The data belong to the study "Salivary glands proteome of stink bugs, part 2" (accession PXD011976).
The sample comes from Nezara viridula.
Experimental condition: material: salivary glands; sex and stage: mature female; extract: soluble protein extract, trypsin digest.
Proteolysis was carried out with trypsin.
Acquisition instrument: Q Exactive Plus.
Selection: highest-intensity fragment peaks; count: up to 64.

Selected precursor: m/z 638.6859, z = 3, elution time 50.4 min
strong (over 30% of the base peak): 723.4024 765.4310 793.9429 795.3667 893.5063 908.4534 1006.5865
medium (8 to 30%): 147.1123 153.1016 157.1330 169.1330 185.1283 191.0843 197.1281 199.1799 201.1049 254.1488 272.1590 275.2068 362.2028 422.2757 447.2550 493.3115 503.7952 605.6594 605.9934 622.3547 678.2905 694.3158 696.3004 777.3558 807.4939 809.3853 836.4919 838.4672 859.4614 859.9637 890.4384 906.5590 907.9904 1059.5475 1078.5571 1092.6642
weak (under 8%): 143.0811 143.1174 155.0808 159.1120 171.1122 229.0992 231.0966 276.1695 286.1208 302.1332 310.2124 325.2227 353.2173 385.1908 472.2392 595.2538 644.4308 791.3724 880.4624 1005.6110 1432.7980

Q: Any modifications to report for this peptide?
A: No, none.

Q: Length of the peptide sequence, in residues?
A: It contains 18 residues.

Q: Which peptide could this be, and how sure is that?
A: VPMGPPDTILGITEAFKK
Certainty: 99%

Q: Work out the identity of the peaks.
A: 893.5063 -> y8; 723.4024 -> y6; 795.3667 -> b8; 1006.5865 -> y9; 908.4534 -> b9; 765.4310 -> y14++; 793.9429 -> y15++; 605.9934 -> y17+++ 13C; 777.3558 -> b8-H2O; 605.6594 -> y17+++; 859.9637 -> y16++ 13C; 622.3547 -> y5; 197.1281 -> b2; 254.1488 -> internal-GIT-H2O; 503.7952 -> y9++; 694.3158 -> b7; 836.4919 -> y7; 169.1330 -> a2; 1078.5571 -> b11; 859.4614 -> y16++; 493.3115 -> y4; 147.1123 -> y1; 907.9904 -> y17++; 447.2550 -> y8++; 362.2028 -> y6++; 890.4384 -> b9-H2O; 201.1049 -> internal-PM-CO; 422.2757 -> y3; 275.2068 -> y2; 272.1590 -> internal-GIT; 229.0992 -> internal-PM; 1432.7980 -> y13; 143.1174 -> internal-LG-CO; 276.1695 -> internal-FK; 385.1908 -> b4; 286.1208 -> internal-PMG; 595.2538 -> internal-PMGPPD; 155.0808 -> internal-GP; 231.0966 -> internal-TE; 171.1122 -> internal-LG; 880.4624 -> a9; 302.1332 -> internal-TEA